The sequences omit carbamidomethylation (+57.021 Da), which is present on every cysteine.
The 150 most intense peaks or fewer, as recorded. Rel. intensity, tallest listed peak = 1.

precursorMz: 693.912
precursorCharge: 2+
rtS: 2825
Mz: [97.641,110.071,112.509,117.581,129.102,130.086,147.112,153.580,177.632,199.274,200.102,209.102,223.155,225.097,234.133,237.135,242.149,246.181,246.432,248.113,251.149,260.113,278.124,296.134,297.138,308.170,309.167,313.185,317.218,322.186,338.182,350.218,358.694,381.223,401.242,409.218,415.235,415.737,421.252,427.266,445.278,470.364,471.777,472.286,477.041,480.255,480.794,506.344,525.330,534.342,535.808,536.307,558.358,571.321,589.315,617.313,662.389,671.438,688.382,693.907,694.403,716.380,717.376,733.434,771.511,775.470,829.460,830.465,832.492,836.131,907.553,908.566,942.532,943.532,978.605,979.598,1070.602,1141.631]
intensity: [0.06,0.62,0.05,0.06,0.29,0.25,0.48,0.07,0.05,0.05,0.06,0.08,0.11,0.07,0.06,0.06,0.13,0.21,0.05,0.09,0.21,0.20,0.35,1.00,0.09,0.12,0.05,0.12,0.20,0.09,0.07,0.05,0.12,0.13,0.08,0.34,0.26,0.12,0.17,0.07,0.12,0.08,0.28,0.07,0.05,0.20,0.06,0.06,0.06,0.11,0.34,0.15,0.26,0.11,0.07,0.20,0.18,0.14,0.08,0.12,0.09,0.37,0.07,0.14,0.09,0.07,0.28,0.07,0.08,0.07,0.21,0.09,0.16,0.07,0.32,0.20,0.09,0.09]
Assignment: ASHLAHVILQAVK, very strong
PTMs: none | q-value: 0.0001 | Taxon: Nitrospira moscoviensis
Identified fragments: y1 at 147.112, y2 at 246.181, y3 at 317.218, y4 at 445.278, y5 at 558.358, y6 at 671.438, y8 at 907.553, y9 at 978.605, b3 at 296.134, b4 at 409.218, b5 at 480.255, b6 at 617.313, b7 at 716.380, b7^2+ at 358.694, b8 at 829.460, b8^2+ at 415.235, b9 at 942.532, b9^2+ at 471.777, b10 at 1070.602, b10^2+ at 535.808, b11 at 1141.631, b11^2+ at 571.321, y1-H2O at 129.102, y1-NH3 at 130.086, y4-H2O at 427.266, b3-H2O at 278.124, a4 at 381.223, a6 at 589.315, a7 at 688.382, p^2+ at 693.907, int QA at 200.102, int AH at 209.102, int HL-CO at 223.155, int SH at 225.097, int HV at 237.135, int LQ at 242.149, int HL at 251.149, int AHV at 308.170, int LQA at 313.185, int HLA at 322.186, int SHL at 338.182, int HVI at 350.218, int LAHV at 421.252, H immonium at 110.071, b3 isotope at 297.138, b8^2+ isotope at 415.737, b10^2+ isotope at 536.307, p^2+ isotope at 694.403, b8 isotope at 830.465, b9 isotope at 943.532

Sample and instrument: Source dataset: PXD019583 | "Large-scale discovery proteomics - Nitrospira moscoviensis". Source species: Nitrospira moscoviensis. Sample details: run type: fraction series; strain: M-1; genome: NZ_CP011801.1; material: cells; medium: NOB mineral salts medium with nitrite; setting: membrane bioreactor, steady state; extract: soluble protein fraction, high pH reversed-phase fractionated; fraction: high pH fraction 7. For digestion, trypsin was used. Spectra were acquired on Q Exactive.